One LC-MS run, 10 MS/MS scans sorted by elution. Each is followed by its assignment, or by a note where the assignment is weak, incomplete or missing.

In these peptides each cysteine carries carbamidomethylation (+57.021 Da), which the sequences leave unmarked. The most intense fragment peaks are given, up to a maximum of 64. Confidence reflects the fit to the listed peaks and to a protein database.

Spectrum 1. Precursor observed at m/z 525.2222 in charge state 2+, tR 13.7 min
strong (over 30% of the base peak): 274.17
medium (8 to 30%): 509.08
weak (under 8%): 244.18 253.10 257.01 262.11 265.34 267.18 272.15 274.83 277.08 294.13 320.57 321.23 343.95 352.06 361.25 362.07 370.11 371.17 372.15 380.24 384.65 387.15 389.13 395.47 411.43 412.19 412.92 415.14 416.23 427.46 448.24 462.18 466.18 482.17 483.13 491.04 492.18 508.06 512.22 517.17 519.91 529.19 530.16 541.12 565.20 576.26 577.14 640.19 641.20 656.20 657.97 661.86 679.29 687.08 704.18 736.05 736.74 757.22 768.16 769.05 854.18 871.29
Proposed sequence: unidentified
Observed mass: 1048.430 Da

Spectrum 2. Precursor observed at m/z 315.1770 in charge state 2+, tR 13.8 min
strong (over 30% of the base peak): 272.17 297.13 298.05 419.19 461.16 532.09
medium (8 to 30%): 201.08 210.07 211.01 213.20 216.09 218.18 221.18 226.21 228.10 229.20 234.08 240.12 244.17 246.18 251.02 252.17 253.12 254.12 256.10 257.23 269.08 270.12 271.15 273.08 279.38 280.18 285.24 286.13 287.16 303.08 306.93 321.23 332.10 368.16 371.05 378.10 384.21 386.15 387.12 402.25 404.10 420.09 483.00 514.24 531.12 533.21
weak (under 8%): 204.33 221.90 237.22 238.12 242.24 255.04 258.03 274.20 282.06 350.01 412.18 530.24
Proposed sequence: no reliable match
Observed mass: 628.339 Da

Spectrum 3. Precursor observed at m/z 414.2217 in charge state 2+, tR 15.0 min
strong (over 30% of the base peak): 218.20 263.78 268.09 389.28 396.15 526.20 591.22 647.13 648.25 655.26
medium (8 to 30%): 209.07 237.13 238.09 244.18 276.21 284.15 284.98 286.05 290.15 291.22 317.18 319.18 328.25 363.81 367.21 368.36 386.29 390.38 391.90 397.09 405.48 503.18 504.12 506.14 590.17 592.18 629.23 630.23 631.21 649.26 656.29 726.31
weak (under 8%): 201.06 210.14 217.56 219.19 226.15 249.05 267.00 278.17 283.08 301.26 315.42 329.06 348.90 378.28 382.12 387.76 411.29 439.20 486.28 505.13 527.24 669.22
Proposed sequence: TAEHLTR
Estimated probability: 0.75
Observed mass: 826.429 Da
Explained peaks:
- y2, 276.21
- y3, 389.28
- y4, 526.20
- y4 2+, 263.78
- y5, 655.26
- y5 2+, 328.25
- y6, 726.31
- y6 2+, 363.81
- b4, 439.20
- b3-H2O, 284.15
- y3 M+1, 390.38
- y4 M+1, 527.24
- y5 M+1, 656.29

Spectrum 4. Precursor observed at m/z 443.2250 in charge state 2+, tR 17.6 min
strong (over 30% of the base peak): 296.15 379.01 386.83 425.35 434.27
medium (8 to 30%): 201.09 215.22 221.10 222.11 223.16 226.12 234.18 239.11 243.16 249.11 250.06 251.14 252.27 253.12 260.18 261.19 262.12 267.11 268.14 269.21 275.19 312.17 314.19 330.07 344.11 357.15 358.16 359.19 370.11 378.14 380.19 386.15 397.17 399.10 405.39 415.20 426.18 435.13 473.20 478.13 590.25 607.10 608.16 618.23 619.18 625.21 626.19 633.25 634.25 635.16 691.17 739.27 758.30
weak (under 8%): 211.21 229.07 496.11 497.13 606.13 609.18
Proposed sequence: not identified
Observed mass: 884.435 Da

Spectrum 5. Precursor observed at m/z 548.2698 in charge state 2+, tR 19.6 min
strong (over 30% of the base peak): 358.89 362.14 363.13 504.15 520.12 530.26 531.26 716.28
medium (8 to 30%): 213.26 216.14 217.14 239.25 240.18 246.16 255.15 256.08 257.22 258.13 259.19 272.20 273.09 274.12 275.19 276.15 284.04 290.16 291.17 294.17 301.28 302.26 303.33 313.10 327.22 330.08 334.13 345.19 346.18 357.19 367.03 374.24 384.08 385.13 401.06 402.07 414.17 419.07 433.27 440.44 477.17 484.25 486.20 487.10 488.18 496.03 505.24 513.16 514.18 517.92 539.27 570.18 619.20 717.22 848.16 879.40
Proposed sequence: DTYPVSSAQK
Estimated probability: 0.98
Elemental formula: C47H74N12O18; Monoisotopic mass: 1094.5244 Da; Share of listed intensity explained: 29%; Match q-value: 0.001; Protein match: Plipastatin synthase subunit D (ppsD, P94459); Residues: 1055-1064; Observed mass: 1094.525 Da
Explained peaks:
- y2, 275.19
- y4, 433.27
- y5, 520.12
- y6, 619.20
- y7, 716.28
- y7 2+, 358.89
- y8, 879.40
- b2, 217.14
- b4, 477.17
- y2-NH3, 258.13
- b3-H2O, 362.14
- p-H2O 2+, 539.27
- y7 M+1, 717.22

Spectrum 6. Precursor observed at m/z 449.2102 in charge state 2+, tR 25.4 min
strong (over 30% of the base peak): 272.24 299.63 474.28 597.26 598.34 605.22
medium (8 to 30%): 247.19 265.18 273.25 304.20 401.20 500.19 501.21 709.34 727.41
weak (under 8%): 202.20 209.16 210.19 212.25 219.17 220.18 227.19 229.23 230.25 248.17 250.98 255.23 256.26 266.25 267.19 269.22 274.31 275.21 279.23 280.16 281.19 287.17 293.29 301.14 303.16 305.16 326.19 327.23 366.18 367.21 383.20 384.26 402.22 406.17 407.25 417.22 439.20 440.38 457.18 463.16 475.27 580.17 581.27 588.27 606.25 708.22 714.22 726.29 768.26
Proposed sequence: EYMGIER
Estimated probability: 0.90
Elemental formula: C38H60N10O13S; Monoisotopic mass: 896.4062 Da; Share of listed intensity explained: 29%; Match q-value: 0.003; Protein match: Peroxiredoxin Bcp (ygaF, Q796Y8); Residues: 114-120; Observed mass: 896.406 Da
Explained peaks:
- y2, 304.20
- y3, 417.22
- y4, 474.28
- y5, 605.22
- y6, 768.26
- b2, 293.29
- y2-NH3, 287.17
- y4-NH3, 457.18
- b2-H2O, 275.21
- b3-H2O, 406.17
- b4-H2O, 463.16
- a2, 265.18
- b3-H2O M+1, 407.25
- y4 M+1, 475.27
- y5 M+1, 606.25

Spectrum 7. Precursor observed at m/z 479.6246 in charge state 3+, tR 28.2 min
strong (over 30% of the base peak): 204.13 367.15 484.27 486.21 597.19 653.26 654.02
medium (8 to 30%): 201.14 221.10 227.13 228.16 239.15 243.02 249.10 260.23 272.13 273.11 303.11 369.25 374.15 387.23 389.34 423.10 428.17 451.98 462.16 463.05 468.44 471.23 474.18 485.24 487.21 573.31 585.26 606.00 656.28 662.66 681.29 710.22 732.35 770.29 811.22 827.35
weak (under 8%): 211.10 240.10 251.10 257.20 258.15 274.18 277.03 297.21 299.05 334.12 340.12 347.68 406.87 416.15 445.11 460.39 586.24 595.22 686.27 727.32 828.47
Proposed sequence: no peptide assigned
Observed mass: 1435.852 Da

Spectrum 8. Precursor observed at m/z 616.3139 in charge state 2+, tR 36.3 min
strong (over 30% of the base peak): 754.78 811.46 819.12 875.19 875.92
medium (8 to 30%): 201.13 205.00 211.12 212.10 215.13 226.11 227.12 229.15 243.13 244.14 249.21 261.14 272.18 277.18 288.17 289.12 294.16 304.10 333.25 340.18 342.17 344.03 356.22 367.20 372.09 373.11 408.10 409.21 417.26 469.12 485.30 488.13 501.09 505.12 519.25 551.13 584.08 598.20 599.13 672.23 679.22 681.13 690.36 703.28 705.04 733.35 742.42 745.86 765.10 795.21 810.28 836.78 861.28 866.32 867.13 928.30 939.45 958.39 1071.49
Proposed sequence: unassigned
Observed mass: 1230.613 Da

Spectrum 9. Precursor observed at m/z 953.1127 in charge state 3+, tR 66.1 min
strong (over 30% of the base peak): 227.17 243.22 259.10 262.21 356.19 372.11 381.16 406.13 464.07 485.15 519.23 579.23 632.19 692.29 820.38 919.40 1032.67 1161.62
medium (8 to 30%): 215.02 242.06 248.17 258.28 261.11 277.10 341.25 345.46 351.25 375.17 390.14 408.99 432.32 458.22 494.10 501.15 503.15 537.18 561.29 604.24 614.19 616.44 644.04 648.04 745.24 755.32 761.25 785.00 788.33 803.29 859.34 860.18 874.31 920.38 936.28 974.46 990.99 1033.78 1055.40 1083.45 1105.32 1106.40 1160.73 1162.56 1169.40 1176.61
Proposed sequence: QVSEQDLDDFDYIIAMDAENIGSLR
Estimated probability: 0.90
Elemental formula: C122H189N31O46S; Monoisotopic mass: 2856.3124 Da; Share of listed intensity explained: 9%; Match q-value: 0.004; Protein match: Low molecular weight protein-tyrosine-phosphatase YfkJ (yfkJ, O35016); Residues: 73-97; Observed mass: 2856.316 Da
Explained peaks:
- y3, 375.17
- y4, 432.32
- y7, 788.33
- y8, 859.34
- y9, 974.46
- y11, 1176.61
- b13 2+, 785.00
- b17-H2O 2+, 990.99

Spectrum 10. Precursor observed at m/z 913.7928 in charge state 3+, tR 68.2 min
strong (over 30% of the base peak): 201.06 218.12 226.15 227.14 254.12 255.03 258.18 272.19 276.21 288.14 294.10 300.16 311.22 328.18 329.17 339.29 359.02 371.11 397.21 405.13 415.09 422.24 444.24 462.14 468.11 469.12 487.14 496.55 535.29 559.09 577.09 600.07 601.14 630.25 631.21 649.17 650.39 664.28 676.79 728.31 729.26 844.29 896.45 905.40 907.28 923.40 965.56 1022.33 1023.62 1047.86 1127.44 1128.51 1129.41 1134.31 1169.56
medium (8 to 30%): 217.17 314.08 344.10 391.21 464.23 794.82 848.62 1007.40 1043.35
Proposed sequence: not identified
Observed mass: 2738.357 Da

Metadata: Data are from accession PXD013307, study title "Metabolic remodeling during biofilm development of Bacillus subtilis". Sampled organism(s): Bacillus subtilis subsp. subtilis NCIB 3610 = ATCC 6051 = DSM 10. Recorded for this sample: strain: NCIB 3610; material: pellicle biofilm cells; time: 32 h. Digested with trypsin. How were the ions fragmented? By HCD. Fragment m/z values are accurate only to about 0.5.